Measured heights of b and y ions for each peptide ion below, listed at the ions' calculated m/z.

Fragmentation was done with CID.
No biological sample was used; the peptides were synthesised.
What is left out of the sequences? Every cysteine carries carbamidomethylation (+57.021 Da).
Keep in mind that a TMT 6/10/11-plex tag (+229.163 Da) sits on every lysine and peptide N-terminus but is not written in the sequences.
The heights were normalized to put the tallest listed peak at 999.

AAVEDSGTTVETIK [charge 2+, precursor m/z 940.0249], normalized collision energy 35
301.207 100 b1
372.244 220 b2
376.276 320 y1
471.313 230 b3
489.360 120 y2
590.407 320 y3
600.355 250 b4
715.382 999 b5
719.450 280 y4
802.414 130 b6
818.518 120 y5
859.436 90 b7
919.566 130 y6
960.484 100 b8
1020.614 80 y7
1061.531 90 b9
1077.635 150 y8
1160.600 120 b10
1164.667 769 y9
1279.694 250 y10
1289.642 240 b11
1390.690 150 b12
1408.737 240 y11
1503.774 110 b13
1507.805 110 y12
1578.842 120 y13

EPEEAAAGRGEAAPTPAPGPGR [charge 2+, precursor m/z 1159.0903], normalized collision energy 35
359.213 30 b1
483.267 50 y5
585.308 30 b3
651.357 40 y7
695.863 10 y15++
714.351 70 b4
785.388 40 b5
802.419 170 y18++
849.458 80 y9
856.425 30 b6
866.940 140 y19++
917.960 30 b17++
920.495 70 y10
927.462 40 b7
931.461 20 y20++
966.487 10 b18++
979.988 999 y21++
991.532 200 y11
994.997 10 b19++
1072.035 50 b21++
1120.575 70 y12
1140.585 120 b9
1177.596 130 y13
1197.606 20 b10
1326.649 190 b11
1390.719 20 y15
1397.686 30 b12
1461.756 10 y16
1468.723 60 b13
1532.793 10 y17
1603.830 60 y18
1666.823 20 b15
1732.873 30 y19
1834.913 70 b17
1958.968 10 y21

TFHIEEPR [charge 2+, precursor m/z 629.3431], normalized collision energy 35
272.172 719 y2
331.218 50 b1
390.704 10 y6++
401.214 110 y3
429.240 20 b5++
464.238 20 y7++
478.286 60 b2
493.761 20 b6++
530.257 50 y4
542.287 20 b7++
615.345 130 b3
643.341 60 y5
728.429 110 b4
780.400 80 y6
857.472 280 b5
927.468 100 y7
986.514 999 b6
1083.567 30 b7

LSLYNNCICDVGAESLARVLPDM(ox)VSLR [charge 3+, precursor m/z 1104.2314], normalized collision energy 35
430.286 59 b2
543.370 59 b3
621.339 176 y5
706.434 59 b4
736.916 118 y13++
820.477 59 b5
833.419 118 y7
915.001 470 y17++
934.520 59 b6
972.515 59 y18++
1045.571 59 y9
1052.530 118 y19++
1094.550 118 b7
1133.562 59 b18++
1183.096 118 b19++
1207.634 59 b8
1239.638 294 b20++
1246.109 59 y22++
1303.130 59 y23++
1345.678 999 b22++
1384.662 118 y24++
1482.692 411 b10
1484.720 235 y26++
1568.788 118 b26++
1838.861 59 b14

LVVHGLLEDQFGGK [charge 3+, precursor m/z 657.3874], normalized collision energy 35
339.729 90 b4++
343.254 20 b1
368.239 20 b5++
376.276 70 y1
442.323 70 b2
490.319 999 y3
541.391 210 b3
545.845 240 b8++
561.803 10 y8++
603.358 440 b9++
637.387 539 y4
667.388 779 b10++
678.450 180 b4
715.385 40 y11++
735.471 50 b5
740.922 579 b11++
764.920 10 y12++
765.446 210 y5
769.432 150 b12++
797.943 50 b13++
848.556 100 b6
880.473 260 y6
961.640 50 b7
1009.515 160 y7
1090.682 30 b8
1122.599 60 y8
1205.709 30 b9

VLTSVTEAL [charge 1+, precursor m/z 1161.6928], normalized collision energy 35
329.239 10 b1
442.323 70 b2
543.370 100 b3
630.402 140 b4
729.471 260 b5
830.518 370 b6
833.461 10 y8
959.561 629 b7
1030.598 999 b8

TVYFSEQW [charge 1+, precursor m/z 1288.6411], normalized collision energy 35
430.286 460 b2
549.230 40 y4
593.350 749 b3
696.299 30 y5
740.418 689 b4
827.450 450 b5
956.493 949 b6
958.430 110 y7
1084.551 999 b7

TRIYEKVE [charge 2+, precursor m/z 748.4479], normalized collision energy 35
331.218 50 b1
382.237 10 b4++
446.758 40 b5++
487.319 170 b2
505.292 20 y6++
583.343 160 y7++
600.403 50 b3
604.387 609 y3
625.387 739 b6++
674.921 999 b7++
733.429 90 y4
763.466 90 b4
892.509 529 b5
896.493 200 y5
1009.577 280 y6
1165.678 30 y7
1249.767 50 b6

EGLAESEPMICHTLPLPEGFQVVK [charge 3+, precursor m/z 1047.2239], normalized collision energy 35
376.276 60 y1
475.344 90 y2
529.318 30 b3
566.832 60 y8++
574.413 60 y3
600.355 40 b4
671.900 30 y10++
702.471 50 y4
728.442 30 y11++
729.398 100 b5
778.966 90 y12++
792.373 110 b12++
816.430 40 b6
842.897 410 b13++
847.496 70 y13++
849.540 20 y5
899.439 350 b14++
906.561 120 y6
927.511 110 y14++
945.473 260 b7
947.966 70 b15++
1004.508 260 b16++
1035.604 40 y7
1098.099 170 y17++
1132.656 549 y8
1146.066 40 b19++
1162.621 10 y18++
1173.566 100 b9
1219.600 10 b20++
1245.740 60 y9
1270.658 20 y20++
1283.630 70 b21++
1286.650 150 b10
1333.164 70 b22++
1342.793 999 y10
1382.698 90 b23++
1391.229 20 y23++
1446.681 190 b11
1455.877 120 y11
1556.925 90 y12
1583.740 20 b12
1684.787 10 b13
1797.871 40 b14

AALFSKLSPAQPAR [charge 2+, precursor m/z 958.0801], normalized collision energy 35
301.207 130 b1
343.209 210 y3
372.244 320 b2
471.267 60 y4
485.328 380 b3
542.305 30 y5
595.389 50 b7++
598.869 60 y9++
632.397 270 b4
639.357 999 y6
642.385 70 y10++
687.431 10 b9++
715.919 140 y11++
719.429 120 b5
722.950 170 b10++
726.389 689 y7
772.462 210 y12++
786.979 539 b11++
807.980 350 y13++
835.506 20 b12++
839.473 440 y8
871.024 210 b13++
1076.687 420 b6
1189.771 569 b7
1196.731 220 y9
1276.803 759 b8
1283.763 559 y10
1430.832 549 y11
1444.893 160 b10
1543.916 270 y12
1572.951 629 b11
1614.953 280 y13
1741.041 270 b13

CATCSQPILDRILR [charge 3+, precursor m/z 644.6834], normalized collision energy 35
279.198 731 y4++
288.203 36 y2
390.201 161 b1
401.287 107 y3
449.795 18 y7++
461.238 143 b2
498.322 232 y8++
557.388 143 y4
562.286 285 b3
605.867 71 y10++
672.415 36 y5
685.882 36 y11++
722.316 196 b4
736.406 143 y12++
766.382 285 b11++
771.925 321 y13++
785.499 36 y6
809.348 196 b5
822.924 303 b12++
879.466 999 b13++
937.407 375 b6
995.636 71 y8
1147.544 36 b8
1375.655 285 b10

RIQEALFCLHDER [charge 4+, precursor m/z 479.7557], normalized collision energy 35
175.119 50 y1
278.627 120 y4++
304.162 420 y2
335.169 20 y5++
378.732 20 b4++
386.271 20 b1
414.250 40 b5++
415.185 20 y6++
419.188 140 y3
470.793 160 b6++
488.719 20 y7++
499.945 110 b10+++
538.287 999 b11+++
544.327 370 b7++
545.261 70 y8++
556.247 230 y4
581.301 130 b12+++
624.342 420 b8++
645.301 10 y10++
669.331 70 y5
680.884 130 b9++
829.362 10 y6
940.578 10 b6

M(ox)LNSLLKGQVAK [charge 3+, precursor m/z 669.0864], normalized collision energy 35
376.276 324 y1
377.206 234 b1
447.313 623 y2
490.290 91 b2
544.863 700 y6++
546.381 363 y3
601.405 532 y7++
604.333 78 b3
637.899 856 b7++
657.947 52 y8++
674.440 91 y4
691.365 39 b4
701.463 324 y9++
730.439 661 b9++
731.461 688 y5
758.485 363 y10++
779.973 700 b10++
804.449 104 b5
815.492 999 b11++
917.533 246 b6
1088.719 26 y6
1629.046 13 y11